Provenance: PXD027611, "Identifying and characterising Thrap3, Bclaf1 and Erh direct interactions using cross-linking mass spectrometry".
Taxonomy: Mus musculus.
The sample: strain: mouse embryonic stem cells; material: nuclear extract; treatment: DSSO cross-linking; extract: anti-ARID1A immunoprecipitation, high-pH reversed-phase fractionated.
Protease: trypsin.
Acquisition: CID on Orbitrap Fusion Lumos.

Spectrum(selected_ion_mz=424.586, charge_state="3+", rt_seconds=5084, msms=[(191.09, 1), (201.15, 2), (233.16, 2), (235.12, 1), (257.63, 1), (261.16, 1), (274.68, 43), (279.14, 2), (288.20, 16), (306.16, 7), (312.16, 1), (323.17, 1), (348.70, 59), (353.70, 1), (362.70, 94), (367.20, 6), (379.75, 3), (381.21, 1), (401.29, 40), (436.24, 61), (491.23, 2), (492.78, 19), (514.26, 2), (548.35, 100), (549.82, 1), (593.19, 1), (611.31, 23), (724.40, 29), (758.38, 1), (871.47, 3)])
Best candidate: IREDPLFIIR
Match probability: 99%
Explained intensity: 85% | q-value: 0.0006 | Species: Mus musculus | Neutral mass: 1270.736 Da | Order not shown by the fragments: I1-D4, I9-R10
Fragment assignments: {"y(2)": 288.20, "y(3)": 401.29, "y(3)++": 201.15, "y(4)": 548.35, "y(4)++": 274.68, "y(6)++": 379.75, "b(4)": 514.26, "b(4)++": 257.63, "b(5)": 611.31, "b(5)++": 306.16, "b(6)": 724.40, "b(6)++": 362.70, "b(7)": 871.47, "b(7)++": 436.24, "b(8)++": 492.78, "b(6)-H2O++": 353.70, "internal LF-CO": 233.16, "internal LF": 261.16}